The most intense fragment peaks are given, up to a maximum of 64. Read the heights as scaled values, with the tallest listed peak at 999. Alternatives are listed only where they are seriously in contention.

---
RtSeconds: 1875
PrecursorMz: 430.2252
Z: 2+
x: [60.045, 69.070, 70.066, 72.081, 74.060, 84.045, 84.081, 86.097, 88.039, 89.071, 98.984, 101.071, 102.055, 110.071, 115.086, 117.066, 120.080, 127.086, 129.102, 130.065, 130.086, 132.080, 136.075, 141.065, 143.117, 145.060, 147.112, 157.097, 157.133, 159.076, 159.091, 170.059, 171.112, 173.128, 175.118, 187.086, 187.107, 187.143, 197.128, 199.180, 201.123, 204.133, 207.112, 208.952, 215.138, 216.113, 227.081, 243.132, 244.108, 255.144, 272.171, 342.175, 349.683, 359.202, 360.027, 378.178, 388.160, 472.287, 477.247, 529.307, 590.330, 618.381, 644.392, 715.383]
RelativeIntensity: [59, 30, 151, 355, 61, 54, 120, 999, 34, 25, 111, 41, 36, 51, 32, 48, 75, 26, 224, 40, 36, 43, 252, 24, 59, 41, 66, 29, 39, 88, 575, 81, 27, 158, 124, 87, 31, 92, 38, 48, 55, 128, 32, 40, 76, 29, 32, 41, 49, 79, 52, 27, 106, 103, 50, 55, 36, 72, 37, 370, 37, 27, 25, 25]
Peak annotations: 175.118 is y_1; 272.171 is y_2; 359.202 is y_3; 472.287 is y_4; 529.307 is y_5; 715.383 is y_6; 145.060 is b_2; 388.160 is b_4; 255.144 is y_2-17; 342.175 is y_3-17; 349.683 is y_6-17^2; 60.045 is a_1; 117.066 is a_2; 143.117 is internal GI-28; 171.112 is internal GI; 173.128 is internal IS-28; 201.123 is internal IS; 216.113 is internal GW-28; 244.108 is internal GW; 70.066 is P immonium; 86.097 is L/I immonium; 159.091 is W immonium
Leading candidate: SGWGISPR
Estimated probability: 0.99
PTMs: none
Chemical formula: C38H58N12O11
Calculated monoisotopic mass: 858.4348 Da
Precursor error: +1.2 ppm
Cleavages seen: 6 of 7
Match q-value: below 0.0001
From protein: Serine/threonine-protein phosphatase (PTTT1_LOCUS21611, A0A8J9SLC9)
Residues: 258-265
Species: Phaeodactylum tricornutum

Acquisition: The origin of the sample is Phaeodactylum tricornutum. Peptides were generated by digestion with trypsin. Instrument for these spectra: Q Exactive Plus.